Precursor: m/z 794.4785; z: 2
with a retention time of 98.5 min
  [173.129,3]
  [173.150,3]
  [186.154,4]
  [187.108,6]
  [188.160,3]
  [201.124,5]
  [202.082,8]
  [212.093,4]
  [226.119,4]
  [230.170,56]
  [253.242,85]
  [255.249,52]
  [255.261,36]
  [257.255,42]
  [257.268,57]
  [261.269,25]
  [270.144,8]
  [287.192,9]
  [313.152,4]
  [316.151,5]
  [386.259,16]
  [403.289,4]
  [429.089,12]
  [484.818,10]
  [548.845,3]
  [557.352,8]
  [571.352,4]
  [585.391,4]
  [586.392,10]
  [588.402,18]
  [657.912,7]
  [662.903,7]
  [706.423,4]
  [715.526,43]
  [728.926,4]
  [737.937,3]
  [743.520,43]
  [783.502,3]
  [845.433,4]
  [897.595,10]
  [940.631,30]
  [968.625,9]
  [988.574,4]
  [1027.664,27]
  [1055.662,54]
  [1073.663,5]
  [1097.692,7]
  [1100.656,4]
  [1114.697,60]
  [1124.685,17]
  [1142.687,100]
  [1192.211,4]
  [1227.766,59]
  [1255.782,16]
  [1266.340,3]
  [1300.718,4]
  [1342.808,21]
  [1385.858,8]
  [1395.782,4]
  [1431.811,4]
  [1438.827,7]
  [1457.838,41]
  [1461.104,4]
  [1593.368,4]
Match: (tmt)-GVK(tmt)PGASSLSNL
Confidence in the match: 0.99
Competing matches: none in contention
Calculated mass: 1586.9398 Da
Error: +1.7 ppm
Share of listed intensity explained: 49%
Backbone bonds with an ion: 10 of 11
Residues whose order the peaks leave open: P4-G5
What each peak is:
m/z 845.433: y9
m/z 287.192: b1
m/z 386.259: b2
m/z 743.520: b3
m/z 897.595: b5
m/z 968.625: b6
m/z 484.818: b6++
m/z 1055.662: b7
m/z 1142.687: b8
m/z 1255.782: b9
m/z 1342.808: b10
m/z 728.926: b11++
m/z 316.151: y3-NH3
m/z 1124.685: b8-H2O
m/z 662.903: b10-H2O++
m/z 1438.827: b11-H2O
m/z 715.526: a3
m/z 940.631: a6
m/z 1027.664: a7
m/z 1114.697: a8
m/z 226.119: internal PGA
m/z 313.152: internal PGAS
m/z 230.170: tag ion

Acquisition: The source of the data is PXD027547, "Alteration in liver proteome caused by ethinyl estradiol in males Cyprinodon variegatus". Taxon: Cyprinodon variegatus. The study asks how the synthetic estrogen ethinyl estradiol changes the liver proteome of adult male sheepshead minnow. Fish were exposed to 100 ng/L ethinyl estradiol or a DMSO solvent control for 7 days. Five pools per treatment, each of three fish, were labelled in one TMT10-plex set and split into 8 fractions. Sample details: run type: fraction series; material: liver; sex: male; TMT mix: 5 ethinyl estradiol 100 ng/L pools and 5 solvent control (DMSO) pools; time: 7 days exposure. Peptides were produced with trypsin as the protease. MS used: LTQ Orbitrap Elite.